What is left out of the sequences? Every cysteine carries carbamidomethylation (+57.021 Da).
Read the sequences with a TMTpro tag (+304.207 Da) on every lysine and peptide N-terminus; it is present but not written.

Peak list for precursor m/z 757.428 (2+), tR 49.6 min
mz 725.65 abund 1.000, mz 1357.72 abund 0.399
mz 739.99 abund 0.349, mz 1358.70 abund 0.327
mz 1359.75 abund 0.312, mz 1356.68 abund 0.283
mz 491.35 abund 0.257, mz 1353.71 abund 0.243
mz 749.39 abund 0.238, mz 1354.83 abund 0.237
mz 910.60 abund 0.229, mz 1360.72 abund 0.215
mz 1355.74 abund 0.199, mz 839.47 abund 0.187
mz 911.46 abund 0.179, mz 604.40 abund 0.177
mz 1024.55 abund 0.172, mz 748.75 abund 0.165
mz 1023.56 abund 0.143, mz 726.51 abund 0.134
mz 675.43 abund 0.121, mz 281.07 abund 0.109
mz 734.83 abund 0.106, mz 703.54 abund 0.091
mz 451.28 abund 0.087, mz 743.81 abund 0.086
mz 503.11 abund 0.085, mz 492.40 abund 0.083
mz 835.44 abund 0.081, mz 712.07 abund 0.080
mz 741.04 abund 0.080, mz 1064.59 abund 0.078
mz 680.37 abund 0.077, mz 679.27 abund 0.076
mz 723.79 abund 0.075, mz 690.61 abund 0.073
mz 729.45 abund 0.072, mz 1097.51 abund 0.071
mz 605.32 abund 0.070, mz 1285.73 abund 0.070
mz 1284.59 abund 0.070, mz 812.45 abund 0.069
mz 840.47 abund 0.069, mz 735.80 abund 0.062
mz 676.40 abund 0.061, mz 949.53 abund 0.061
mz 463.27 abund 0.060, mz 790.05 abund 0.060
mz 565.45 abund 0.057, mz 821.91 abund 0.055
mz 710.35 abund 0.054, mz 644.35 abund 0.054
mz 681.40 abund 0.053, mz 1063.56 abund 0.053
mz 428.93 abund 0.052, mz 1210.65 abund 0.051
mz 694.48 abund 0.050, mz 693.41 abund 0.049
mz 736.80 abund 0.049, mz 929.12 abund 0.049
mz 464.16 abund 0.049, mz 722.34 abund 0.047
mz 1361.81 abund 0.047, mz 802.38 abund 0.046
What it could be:
#1 WIACNNK - almost certain, 99%
Share of listed intensity explained: 26%
Backbone bonds with an ion: 6 of 6
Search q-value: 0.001
Observed mass: 1512.841 Da
Order not shown by the fragments: none
Explained peaks: y1 451.28, a1 463.27, b1 491.35, b1 iso1 492.40, y2 565.45, b2 604.40, b2 iso1 605.32, b3 675.43, b3 iso1 676.40, p-H2O++ 748.75, p-NH3++ 749.39, b4 835.44, y4 839.47, y4 iso1 840.47, y5 910.60, b5 949.53, y6 1023.56, b6 1063.56

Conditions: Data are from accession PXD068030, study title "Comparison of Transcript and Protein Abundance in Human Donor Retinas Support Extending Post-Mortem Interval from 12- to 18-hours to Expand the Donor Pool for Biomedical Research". The sample derives from Homo sapiens. The sample: material: retina (macular punch inferior to fovea); mixed in multiplex: post-mortem interval 12 h and 18 h, 7 donors; fraction: high pH fraction 34% acetonitrile. Protein digestion was performed with trypsin. The fragmentation method was CID, and the measurements were made on Orbitrap Eclipse. Expect fragment mass errors of up to 0.5 m/z.